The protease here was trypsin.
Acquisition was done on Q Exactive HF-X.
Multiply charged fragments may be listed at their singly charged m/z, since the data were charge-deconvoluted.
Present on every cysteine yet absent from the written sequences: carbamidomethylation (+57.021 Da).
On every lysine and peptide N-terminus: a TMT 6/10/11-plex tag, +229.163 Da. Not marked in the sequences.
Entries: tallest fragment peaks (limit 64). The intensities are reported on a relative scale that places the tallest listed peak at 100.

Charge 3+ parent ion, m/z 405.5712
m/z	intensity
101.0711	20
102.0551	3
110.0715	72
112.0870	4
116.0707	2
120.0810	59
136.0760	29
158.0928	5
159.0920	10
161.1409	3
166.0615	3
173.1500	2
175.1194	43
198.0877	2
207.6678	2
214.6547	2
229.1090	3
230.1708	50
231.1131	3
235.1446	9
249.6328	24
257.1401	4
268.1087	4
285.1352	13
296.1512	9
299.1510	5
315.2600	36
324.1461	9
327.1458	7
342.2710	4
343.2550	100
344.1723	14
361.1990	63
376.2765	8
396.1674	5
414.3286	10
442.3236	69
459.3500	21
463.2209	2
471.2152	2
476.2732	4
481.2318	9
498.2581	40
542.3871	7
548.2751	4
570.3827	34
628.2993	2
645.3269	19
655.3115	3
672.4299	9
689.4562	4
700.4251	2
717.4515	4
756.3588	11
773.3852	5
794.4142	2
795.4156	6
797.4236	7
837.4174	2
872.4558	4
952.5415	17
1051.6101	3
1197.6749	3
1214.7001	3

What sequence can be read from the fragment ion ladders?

The neutral mass of the precursor (m/z 405.5712, 3+) is 1213.692 Da.

The y series goes from the C-terminus, and its starting value is water plus a proton (19.018):
y1 175.1194: +156.1016 = R
y2 361.1990: +186.0796 = W
y3 498.2581: +137.0591 = H
y4 645.3269: +147.0688 = F
y5 773.3852: +128.0583 = Q
y6 872.4558: +99.0706 = V
Final y -> MH+: 342.24 = L/I with the terminal +229.16

Take a proton (1.007) as the start and read the b series from the N-terminus:
b1 343.2550: +342.2477 = L/I with the terminal +229.16
b2 442.3236: +99.0686 = V
b3 570.3827: +128.0591 = Q
b4 717.4515: +147.0688 = F
Taking water and the last b ion from MH+ leaves 479.24 = an unassigned stretch

IVQFHWR is the matched peptide, and its calculated mass is 1213.692 Da. These steps cannot tell L from I.

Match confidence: confident
Peak annotations:
* 101.07 = immonium Q
* 110.07 = immonium H
* 112.09 = immonium R-NH3
* 120.08 = immonium F
* 158.09 = y1-NH3
* 159.09 = immonium W
* 175.12 = y1
* 230.17 = tag ion
* 249.63 = y3(2+)
* 257.14 = internal FH-CO
* 285.14 = internal FH
* 296.15 = internal HW-CO
* 315.26 = a1
* 324.15 = internal HW
* 343.26 = b1
* 344.17 = y2-NH3
* 361.20 = y2
* 414.33 = a2
* 442.32 = b2
* 471.22 = internal FHW
* 481.23 = y3-NH3
* 498.26 = y3
* 542.39 = a3
* 570.38 = b3
* 628.30 = y4-NH3
* 645.33 = y4
* 689.46 = a4
* 700.43 = b4-NH3
* 717.45 = b4
* 756.36 = y5-NH3
* 773.39 = y5
* 872.46 = y6
* 1214.70 = precursor